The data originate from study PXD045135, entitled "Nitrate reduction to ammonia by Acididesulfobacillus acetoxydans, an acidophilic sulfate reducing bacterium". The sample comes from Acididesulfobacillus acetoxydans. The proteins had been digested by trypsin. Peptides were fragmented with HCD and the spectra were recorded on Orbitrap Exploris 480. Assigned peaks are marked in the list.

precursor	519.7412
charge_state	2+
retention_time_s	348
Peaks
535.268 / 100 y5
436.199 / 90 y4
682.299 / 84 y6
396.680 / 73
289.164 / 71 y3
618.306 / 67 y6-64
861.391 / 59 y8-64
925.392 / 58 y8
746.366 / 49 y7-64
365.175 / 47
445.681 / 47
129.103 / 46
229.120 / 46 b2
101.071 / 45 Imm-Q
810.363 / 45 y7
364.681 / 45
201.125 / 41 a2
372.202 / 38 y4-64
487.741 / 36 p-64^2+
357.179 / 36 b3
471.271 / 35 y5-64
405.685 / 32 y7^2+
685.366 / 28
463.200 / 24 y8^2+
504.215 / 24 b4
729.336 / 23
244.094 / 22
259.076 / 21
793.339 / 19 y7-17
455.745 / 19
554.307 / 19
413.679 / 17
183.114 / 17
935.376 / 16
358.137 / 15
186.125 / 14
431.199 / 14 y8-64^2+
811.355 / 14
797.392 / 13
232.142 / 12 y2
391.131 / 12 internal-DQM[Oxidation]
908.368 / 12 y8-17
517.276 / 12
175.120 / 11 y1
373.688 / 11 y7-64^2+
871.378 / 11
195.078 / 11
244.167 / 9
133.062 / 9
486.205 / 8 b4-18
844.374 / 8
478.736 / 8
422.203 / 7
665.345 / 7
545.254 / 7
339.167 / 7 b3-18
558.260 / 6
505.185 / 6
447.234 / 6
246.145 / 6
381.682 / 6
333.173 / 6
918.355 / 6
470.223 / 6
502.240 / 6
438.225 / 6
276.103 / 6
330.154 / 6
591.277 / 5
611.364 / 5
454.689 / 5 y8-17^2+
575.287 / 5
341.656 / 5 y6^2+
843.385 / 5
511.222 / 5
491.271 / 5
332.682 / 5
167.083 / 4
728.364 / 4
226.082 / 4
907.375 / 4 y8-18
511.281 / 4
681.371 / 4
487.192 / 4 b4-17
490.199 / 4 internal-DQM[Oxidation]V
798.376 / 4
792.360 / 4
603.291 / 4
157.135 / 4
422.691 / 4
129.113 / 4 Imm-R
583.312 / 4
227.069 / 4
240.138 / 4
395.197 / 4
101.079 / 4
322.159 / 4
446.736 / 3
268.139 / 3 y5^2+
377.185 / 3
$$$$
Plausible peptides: {"LDQM[Oxidation]VM[Oxidation]GGR": "secure, 99%"}
Mods: oxidation on M4 and oxidation on M6; Chemical formula: C40H71N13O15S2; Theoretical neutral mass: 1037.4634 Da; Precursor mass error: +4.3 ppm; Cleavages seen: 8 of 8; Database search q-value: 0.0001; Taxon: Acididesulfobacillus acetoxydans; Observed mass: 1037.468 Da